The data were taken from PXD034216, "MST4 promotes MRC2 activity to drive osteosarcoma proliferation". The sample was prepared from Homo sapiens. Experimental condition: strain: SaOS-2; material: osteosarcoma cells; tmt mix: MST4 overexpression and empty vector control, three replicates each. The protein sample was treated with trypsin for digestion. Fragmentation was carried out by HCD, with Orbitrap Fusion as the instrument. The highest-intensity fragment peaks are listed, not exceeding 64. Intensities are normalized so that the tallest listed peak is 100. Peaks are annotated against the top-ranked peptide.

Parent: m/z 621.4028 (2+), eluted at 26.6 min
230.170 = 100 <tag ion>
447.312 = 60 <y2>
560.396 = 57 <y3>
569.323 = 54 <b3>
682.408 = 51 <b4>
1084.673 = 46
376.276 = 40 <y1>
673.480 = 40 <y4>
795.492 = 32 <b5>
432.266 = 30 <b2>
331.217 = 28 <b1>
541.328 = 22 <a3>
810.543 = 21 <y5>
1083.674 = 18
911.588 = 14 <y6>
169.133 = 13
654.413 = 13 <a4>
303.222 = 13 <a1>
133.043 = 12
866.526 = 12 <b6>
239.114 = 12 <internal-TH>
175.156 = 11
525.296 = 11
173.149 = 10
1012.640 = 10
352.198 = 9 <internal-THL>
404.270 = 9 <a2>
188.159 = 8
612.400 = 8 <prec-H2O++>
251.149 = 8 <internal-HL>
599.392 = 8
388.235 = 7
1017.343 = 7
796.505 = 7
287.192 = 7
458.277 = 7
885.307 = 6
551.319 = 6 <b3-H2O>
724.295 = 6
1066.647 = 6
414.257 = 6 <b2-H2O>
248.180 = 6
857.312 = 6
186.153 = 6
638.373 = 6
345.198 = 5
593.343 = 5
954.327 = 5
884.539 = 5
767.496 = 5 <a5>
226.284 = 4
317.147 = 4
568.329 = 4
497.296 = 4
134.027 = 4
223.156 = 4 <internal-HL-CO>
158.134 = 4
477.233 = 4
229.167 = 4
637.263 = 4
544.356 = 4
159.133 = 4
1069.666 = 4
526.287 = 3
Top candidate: [TMT6plex]-TTHLIAK[TMT6plex], high
Calculated mass: 1240.7909 Da
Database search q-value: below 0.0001
Protein: 26S proteasome non-ATPase regulatory subunit 12 (PSMD12, O00232)
Neutral mass: 1240.791 Da
Stretches of unproven order: none